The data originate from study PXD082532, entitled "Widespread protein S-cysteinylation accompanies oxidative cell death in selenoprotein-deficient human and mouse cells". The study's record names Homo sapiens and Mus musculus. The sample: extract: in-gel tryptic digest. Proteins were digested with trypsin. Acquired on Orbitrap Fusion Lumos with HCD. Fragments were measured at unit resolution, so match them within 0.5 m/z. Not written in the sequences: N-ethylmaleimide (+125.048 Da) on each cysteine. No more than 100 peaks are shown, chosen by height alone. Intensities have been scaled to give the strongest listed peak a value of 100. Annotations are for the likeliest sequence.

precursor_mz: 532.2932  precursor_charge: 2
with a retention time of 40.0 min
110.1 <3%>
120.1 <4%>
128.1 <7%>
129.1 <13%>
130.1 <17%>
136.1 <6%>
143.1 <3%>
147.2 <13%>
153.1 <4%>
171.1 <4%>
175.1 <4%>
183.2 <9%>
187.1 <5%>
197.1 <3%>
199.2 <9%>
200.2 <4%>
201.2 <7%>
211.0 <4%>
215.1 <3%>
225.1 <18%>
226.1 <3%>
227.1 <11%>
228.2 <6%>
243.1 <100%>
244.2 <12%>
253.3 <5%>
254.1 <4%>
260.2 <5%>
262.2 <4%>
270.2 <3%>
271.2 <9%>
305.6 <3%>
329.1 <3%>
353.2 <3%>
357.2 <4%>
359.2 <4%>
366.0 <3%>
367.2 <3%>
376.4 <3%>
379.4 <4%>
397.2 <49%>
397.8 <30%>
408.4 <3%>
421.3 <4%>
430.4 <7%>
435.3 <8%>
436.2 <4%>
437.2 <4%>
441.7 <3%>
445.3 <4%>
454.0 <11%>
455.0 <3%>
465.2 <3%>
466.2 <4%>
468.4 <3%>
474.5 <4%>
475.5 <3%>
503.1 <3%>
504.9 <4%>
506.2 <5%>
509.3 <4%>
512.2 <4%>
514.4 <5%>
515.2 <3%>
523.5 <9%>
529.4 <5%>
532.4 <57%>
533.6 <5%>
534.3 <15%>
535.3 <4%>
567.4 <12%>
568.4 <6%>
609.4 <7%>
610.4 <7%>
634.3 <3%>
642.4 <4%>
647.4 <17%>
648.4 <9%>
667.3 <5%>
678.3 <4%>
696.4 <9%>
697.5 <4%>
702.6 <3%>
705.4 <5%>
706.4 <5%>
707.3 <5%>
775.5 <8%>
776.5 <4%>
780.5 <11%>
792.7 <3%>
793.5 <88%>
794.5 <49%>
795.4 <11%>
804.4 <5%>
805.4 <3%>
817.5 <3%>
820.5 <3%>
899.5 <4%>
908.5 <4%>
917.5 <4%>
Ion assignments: 110.1 imm. H | 129.1 y1-H2O | 130.1 a1 or y1-NH3 | 147.2 y1 | 243.1 a2 | 260.2 y2 | 271.2 b2 | 359.2 y3 | 397.2 y7^2+ | 454.0 y8^2+ | 523.5 parent-H2O^2+ | 567.4 y5 | 568.4 y5 iso1 | 634.3 b5 | 696.4 y6 | 697.5 y6 iso1 | 705.4 b6 | 775.5 y7-H2O | 793.5 y7 | 794.5 y7 iso1 | 804.4 b7 | 805.4 b7 iso1 | 899.5 b8-H2O | 917.5 b8
ID: [Acetyl]-DLPEHAVLK (prob. 0.60); alternatively something else (prob. 0.40)
Measured neutral mass: 1062.572 Da